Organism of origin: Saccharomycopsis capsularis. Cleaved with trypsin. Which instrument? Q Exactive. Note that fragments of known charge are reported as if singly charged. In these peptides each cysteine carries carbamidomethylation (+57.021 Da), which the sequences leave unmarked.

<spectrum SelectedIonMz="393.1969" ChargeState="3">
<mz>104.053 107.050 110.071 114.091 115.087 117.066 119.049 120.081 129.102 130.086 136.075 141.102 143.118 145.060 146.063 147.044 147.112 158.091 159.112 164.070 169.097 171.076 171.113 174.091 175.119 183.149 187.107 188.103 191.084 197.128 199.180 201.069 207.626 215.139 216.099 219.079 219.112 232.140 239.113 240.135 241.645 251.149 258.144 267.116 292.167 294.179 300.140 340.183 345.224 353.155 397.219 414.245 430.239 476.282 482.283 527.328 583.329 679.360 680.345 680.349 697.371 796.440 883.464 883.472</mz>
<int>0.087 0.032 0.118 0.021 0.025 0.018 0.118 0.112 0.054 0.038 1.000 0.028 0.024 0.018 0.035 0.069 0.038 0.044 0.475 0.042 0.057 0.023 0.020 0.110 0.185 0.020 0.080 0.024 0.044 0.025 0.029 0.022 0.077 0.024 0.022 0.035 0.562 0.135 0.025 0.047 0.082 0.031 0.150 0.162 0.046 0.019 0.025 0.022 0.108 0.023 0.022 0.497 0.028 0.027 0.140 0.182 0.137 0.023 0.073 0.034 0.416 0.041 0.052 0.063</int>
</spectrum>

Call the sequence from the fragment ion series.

A precursor at m/z 393.1969 with charge 3+ means a neutral mass of 1176.569 Da.

We read the y series from the C-terminus, starting from water plus a proton (19.018):
y1 175.119: +156.101 = R
y2 232.140: +57.021 = G
y3 345.224: +113.084 = L/I
y4 482.283: +137.059 = H
y5 583.329: +101.046 = T
y6 697.371: +114.042 = N
y7 796.440: +99.069 = V
y8 883.472: +87.032 = S
Remainder from the last y ion to MH+: 294.10 = a gap that may be F + M(+15.99), or M + Y (this step gives no order)

What the steps support is (294.10 Da)SVNTHLGR; they leave the rest open. Any L could be I.

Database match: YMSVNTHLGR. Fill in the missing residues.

294.10: YM, 294.104 by calculation
Peptide mass: 1176.571 Da (calculated).

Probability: 99%
Ion assignments: y1 = 175.119, y2 = 232.140, y3 = 345.224, y4 = 482.283, y4(2+) = 241.645, y5 = 583.329, y5(2+) = 292.167, y6 = 697.371, y7 = 796.440, y8 = 883.472, y1-17 = 158.091, y6-18 = 679.360, y6-17 = 680.349, y6-18(2+) = 340.183, a2 = 267.116, internal LG-28 = 143.118, internal SV-28 = 159.112, internal SV-18 = 169.097, internal LG = 171.113, internal SV = 187.107, internal NT-28 = 188.103, internal MS-28 = 191.084, internal MS-18 = 201.069, internal NT = 216.099, internal MS = 219.079, internal TH = 239.113, internal HL = 251.149, internal NTH = 353.155, immonium M = 104.053, immonium H = 110.071, immonium Y = 136.075